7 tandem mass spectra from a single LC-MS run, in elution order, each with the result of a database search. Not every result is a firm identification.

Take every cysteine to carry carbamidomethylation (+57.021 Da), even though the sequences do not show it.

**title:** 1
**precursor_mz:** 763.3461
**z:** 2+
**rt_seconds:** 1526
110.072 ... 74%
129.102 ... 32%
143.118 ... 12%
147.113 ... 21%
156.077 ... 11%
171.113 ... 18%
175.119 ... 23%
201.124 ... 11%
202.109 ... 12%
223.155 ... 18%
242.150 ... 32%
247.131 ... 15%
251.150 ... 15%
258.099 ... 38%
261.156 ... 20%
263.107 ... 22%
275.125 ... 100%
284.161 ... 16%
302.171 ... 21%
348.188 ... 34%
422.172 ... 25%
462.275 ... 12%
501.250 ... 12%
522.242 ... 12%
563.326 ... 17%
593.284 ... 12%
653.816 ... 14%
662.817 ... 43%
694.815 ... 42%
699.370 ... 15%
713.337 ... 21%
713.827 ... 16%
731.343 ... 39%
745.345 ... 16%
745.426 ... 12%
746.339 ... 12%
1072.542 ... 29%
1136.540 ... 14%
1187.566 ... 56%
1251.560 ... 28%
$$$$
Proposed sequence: HHN[Deamidated]GGIGSGISM[Oxidation]GER - favoured
Measured neutral mass: 1524.678 Da
Fragment ions: 110.072 imm. H | 175.119 y1+ | 247.131 a2+ | 275.125 b2+ | 662.817 y14-CH4SO++ | 694.815 y14++ | 731.343 prec-CH4SO++ | 1072.542 y12-CH4SO+ | 1136.540 y12+ | 1187.566 y13-CH4SO+ | 1251.560 y13+

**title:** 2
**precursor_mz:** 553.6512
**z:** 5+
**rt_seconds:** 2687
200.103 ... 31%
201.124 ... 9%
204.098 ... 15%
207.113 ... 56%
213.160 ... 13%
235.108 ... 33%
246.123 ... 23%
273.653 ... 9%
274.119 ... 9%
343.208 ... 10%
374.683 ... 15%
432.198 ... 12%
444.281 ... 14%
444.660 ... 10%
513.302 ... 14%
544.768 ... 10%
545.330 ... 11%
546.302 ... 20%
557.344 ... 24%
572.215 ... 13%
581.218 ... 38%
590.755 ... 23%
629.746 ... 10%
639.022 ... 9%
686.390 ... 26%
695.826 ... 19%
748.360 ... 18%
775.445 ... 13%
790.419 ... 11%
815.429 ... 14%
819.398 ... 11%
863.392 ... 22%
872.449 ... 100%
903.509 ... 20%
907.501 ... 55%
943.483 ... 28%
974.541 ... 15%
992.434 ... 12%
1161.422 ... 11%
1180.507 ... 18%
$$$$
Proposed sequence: VISWCNHHHSDPISTEDSDNREK via the M+1 peak - probable
Formula: C114H171N37O42S
Backbone bonds with an ion: 7 of 22
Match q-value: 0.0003
Measured neutral mass: 2763.220 Da (M+1 peak)
Fragment ions: 213.160 b2+ | 273.653 y4++ | 374.683 y6++ | 432.198 y7++ | 546.302 y4+ | 590.755 y10++ | 695.826 y12++ | 748.360 y6+ | 863.392 y7+ | 992.434 y8+ | 1180.507 y10+

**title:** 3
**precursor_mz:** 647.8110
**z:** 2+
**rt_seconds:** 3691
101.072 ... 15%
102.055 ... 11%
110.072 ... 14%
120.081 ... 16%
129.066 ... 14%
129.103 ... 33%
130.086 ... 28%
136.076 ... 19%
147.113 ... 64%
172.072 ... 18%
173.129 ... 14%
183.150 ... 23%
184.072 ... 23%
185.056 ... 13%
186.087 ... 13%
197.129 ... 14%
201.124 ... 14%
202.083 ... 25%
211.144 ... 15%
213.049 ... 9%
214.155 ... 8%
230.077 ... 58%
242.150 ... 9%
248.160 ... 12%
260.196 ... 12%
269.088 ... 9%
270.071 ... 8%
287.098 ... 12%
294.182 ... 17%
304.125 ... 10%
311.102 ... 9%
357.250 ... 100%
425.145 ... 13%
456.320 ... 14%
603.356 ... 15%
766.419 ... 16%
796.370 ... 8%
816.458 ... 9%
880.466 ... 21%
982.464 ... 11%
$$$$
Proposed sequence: NN[Deamidated]GQNYM[Oxidation]VPIK - favoured; alternatively N[Deamidated]NGQNYM[Oxidation]VPIK - outside chance
Measured neutral mass: 1293.607 Da
Fragment ions (best match): 101.072 imm. Q | 129.103 y1-H2O+ | 130.086 y1-NH3+ | 136.076 imm. Y | 147.113 y1+ | 183.150 internal PI-CO | 186.087 internal GQ | 197.129 internal VP | 202.083 a2+ | 211.144 internal PI | 213.049 b2-NH3+ | 230.077 b2+ | 260.196 y2+ | 269.088 b3-H2O+ | 270.071 b3-NH3+ | 287.098 b3+ | 357.250 y3+ | 456.320 y4+ | 603.356 y5+ | 766.419 y6+ | 816.458 y7-CH4SO+ | 880.466 y7+

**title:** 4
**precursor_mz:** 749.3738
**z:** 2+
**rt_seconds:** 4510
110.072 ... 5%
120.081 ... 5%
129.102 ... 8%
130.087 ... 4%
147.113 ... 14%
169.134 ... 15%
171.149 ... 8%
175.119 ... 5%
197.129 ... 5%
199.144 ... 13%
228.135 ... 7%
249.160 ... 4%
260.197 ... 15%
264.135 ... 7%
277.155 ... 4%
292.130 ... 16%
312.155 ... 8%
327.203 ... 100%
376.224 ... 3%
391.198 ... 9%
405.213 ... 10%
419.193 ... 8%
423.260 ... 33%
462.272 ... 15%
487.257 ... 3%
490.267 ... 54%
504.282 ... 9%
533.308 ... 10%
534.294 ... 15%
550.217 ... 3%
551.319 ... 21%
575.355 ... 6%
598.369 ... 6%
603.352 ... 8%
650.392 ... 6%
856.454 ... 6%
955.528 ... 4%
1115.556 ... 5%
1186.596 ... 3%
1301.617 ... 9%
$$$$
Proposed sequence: PVDACVEEPQVVR - probable
Formula: C63H104N18O22S
Precursor mass error: +2.5 ppm
Backbone bonds with an ion: 7 of 12
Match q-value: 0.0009
Measured neutral mass: 1496.733 Da
Fragment ions: 169.134 a2+ | 175.119 y1+ | 197.129 b2+ | 312.155 b3+ | 598.369 y5+ | 856.454 y7+ | 955.528 y8+ | 1115.556 y9+ | 1186.596 y10+ | 1301.617 y11+

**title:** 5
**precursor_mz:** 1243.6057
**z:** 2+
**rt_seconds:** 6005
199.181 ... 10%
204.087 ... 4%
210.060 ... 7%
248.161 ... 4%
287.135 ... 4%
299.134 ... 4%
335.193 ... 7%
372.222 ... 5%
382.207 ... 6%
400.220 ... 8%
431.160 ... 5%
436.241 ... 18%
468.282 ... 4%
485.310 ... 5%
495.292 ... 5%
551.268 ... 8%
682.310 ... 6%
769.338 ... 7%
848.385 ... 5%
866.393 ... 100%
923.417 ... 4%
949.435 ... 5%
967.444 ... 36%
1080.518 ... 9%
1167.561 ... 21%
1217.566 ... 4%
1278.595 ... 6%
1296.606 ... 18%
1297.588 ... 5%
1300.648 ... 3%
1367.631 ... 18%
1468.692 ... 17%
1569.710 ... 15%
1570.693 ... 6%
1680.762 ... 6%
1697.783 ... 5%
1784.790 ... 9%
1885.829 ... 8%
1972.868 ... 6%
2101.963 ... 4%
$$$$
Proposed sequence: ILGTGASTSQTTAESLTPSMDTSTK via the M+1 peak - secure
Formula: C101H173N27O43S
Backbone bonds with an ion: 17 of 24
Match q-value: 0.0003
Measured neutral mass: 2485.197 Da (M+1 peak)
Fragment ions: 199.181 a2+ | 248.161 y2+ | 287.135 internal GTGA | 335.193 y3+ | 431.160 internal PSMD | 436.241 y4+ | 495.292 b6-H2O+ | 551.268 y5+ | 682.310 y6+ | 769.338 y7+ | 848.385 y8-H2O+ | 866.393 y8+ | 949.435 y9-H2O+ | 967.444 y9+ | 1080.518 y10+ | 1167.561 y11+ | 1278.595 y12-H2O+ | 1296.606 y12+ | 1300.648 b14-H2O+ | 1367.631 y13+ | 1468.692 y14+ | 1569.710 y15+ | 1680.762 y16-NH3+ | 1697.783 y16+ | 1784.790 y17+ | 1972.868 y19+

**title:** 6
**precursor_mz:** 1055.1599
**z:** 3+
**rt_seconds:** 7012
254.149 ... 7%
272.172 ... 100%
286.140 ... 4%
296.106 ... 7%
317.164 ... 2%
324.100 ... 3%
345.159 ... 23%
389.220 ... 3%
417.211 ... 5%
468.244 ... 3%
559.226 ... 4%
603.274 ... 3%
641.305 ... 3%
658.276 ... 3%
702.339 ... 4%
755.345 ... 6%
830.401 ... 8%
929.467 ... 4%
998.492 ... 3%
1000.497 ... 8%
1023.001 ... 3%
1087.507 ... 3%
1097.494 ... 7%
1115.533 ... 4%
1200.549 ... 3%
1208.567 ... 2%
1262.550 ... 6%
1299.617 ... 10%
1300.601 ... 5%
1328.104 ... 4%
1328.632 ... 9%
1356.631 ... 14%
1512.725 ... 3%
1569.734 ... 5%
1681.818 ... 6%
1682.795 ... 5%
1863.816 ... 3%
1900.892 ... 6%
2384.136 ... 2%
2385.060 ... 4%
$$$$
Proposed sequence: IACYPVGSYHNPSFGGVGPSDAVQVESDPR via the M+1 peak - probable
Formula: C138H204N38O46S
Backbone bonds with an ion: 14 of 29
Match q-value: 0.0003
Measured neutral mass: 3162.458 Da (M+1 peak)
Fragment ions: 254.149 internal PVG | 272.172 y2+ | 286.140 internal DAV | 296.106 internal CY-CO | 317.164 a3+ | 324.100 internal CY | 345.159 b3+ | 417.211 internal YPVG | 603.274 y5+ | 641.305 y12-H2O++ | 702.339 y6+ | 830.401 y7+ | 929.467 y8+ | 1000.497 y9+ | 1115.533 y10+ | 1262.550 b11+ | 1299.617 y12+ | 1328.104 y26++ | 1356.631 y13+ | 1512.725 y15+ | 1569.734 y16+ | 1863.816 b18+ | 1900.892 y19+ | 2385.060 y23-NH3+

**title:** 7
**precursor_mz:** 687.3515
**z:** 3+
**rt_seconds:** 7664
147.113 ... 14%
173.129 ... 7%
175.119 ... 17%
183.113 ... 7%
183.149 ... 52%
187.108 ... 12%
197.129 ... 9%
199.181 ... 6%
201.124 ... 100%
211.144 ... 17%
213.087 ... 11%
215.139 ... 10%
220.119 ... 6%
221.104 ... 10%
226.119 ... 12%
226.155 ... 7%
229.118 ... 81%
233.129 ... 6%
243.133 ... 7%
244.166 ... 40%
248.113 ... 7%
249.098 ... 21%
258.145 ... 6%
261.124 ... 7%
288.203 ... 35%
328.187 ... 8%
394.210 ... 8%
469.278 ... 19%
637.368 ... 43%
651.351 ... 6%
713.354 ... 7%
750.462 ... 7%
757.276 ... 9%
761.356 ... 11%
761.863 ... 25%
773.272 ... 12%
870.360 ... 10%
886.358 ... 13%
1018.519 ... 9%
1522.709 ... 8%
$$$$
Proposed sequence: DLVPIP[Oxidation]DYDEHIPAPQPK - outside chance; alternatively DLVPIPDYDEH[Oxidation]IPAPQPK - outside chance
Measured neutral mass: 2059.033 Da
Fragment ions (best match): 147.113 y1+ | 183.149 internal PI-CO | 197.129 internal VP | 201.124 a2+ | 211.144 internal PI | 226.119 internal PQ | 226.155 y2-H2O+ | 229.118 b2+ | 244.166 y2+ | 328.187 b3+ | 394.210 internal PAPQ | 469.278 y4+ | 637.368 y6+ | 761.863 y13++ | 773.272 internal P[Oxidation]DYDEH | 1522.709 y13+

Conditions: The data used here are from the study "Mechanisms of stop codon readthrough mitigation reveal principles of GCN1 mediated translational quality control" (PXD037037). The study's record names Caenorhabditis elegans and Homo sapiens. The study examines how metazoan cells clear proteins made by stop codon readthrough into the 3′UTR, involving the BAG6 chaperone complex and the ribosome collision sensor GCN1. Proteomics covers affinity pull-downs (GFP-Trap interactome and mRNA pull-down of a YFP reporter) from C. elegans and samples from human HEK293 cells. For digestion, trypsin was used. Recorded with HCD fragmentation (instrument: Q Exactive HF).